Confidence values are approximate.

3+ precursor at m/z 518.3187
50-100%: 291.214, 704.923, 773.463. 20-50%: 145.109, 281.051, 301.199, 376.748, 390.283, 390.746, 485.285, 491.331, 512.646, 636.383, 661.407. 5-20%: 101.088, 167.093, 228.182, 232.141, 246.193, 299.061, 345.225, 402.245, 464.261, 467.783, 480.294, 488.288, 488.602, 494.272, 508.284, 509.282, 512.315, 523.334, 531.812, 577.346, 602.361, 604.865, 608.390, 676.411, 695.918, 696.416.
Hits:
1. [iTRAQ4plex]-SIYK[iTRAQ4plex]PGQTVK[iTRAQ4plex] (firm)
Formula: C63[13C]9H121N16[15N]3O18 | Bonds covered: 9 of 9 | Species: Homo sapiens | Measured neutral mass: 1551.934 Da | Order not fixed by the main ion series: none
What each peak is:
mz,ion
291.214,y1
390.283,y2
491.331,y3
676.411,y5
773.463,y6
523.334,y7^2
604.865,y8^2
661.407,y9^2
232.141,b1
345.225,b2
508.284,b3
390.746,b4^2
467.783,b6^2
531.812,b7^2
602.361,y4-NH3
480.294,a3
512.315,p-H2O^3
512.646,p-NH3^3
145.109,cleaved tag

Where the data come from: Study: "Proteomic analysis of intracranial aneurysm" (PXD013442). The sample originates from Homo sapiens. Experimental condition: material: brain vessel tissue; groups in itraq mix: control and three intracranial aneurysm subgroups (pooled). The protein sample was treated with trypsin for digestion. For these measurements the instrument was LTQ Orbitrap and fragmentation was done by HCD.